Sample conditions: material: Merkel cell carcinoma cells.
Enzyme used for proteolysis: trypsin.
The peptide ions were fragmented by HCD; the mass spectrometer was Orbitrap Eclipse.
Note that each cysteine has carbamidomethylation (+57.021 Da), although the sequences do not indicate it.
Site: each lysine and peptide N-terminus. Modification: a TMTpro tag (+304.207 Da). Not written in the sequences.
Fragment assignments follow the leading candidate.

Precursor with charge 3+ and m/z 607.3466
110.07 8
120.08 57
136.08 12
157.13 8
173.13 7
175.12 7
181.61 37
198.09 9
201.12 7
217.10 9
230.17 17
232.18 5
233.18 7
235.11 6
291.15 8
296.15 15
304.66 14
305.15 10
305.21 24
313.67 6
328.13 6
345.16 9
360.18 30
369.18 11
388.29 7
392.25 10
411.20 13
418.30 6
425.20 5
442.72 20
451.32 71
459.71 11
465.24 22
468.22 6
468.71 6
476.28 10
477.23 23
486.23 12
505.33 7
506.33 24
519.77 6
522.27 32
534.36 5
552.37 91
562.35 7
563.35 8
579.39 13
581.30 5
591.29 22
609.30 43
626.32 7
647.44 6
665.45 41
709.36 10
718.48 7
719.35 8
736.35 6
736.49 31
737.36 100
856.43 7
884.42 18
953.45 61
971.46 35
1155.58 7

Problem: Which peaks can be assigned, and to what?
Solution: 451.32 is y1+ | 552.37 is y2+ | 665.45 is y3+ | 736.49 is y4+ | 465.24 is b1+ | 522.27 is b2+ | 609.30 is b3+ | 737.36 is b4+ | 884.42 is b5+ | 971.46 is b6+ | 1155.58 is b8+ | 534.36 is y2-H2O+ | 647.44 is y3-H2O+ | 718.48 is y4-H2O+ | 591.29 is b3-H2O+ | 719.35 is b4-H2O+ | 953.45 is b6-H2O+ | 581.30 is a3+ | 709.36 is a4+ | 856.43 is a5+ | 173.13 is int SI-CO | 201.12 is int SI | 217.10 is int FS-H2O | 235.11 is int FS | 120.08 is F immonium | 305.21 is whole tag

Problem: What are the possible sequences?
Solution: CGSQFSIALTK (prob. 99%)

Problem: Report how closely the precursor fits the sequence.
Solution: The m/z should be 607.3459 in theory, so the error is +1.1 ppm.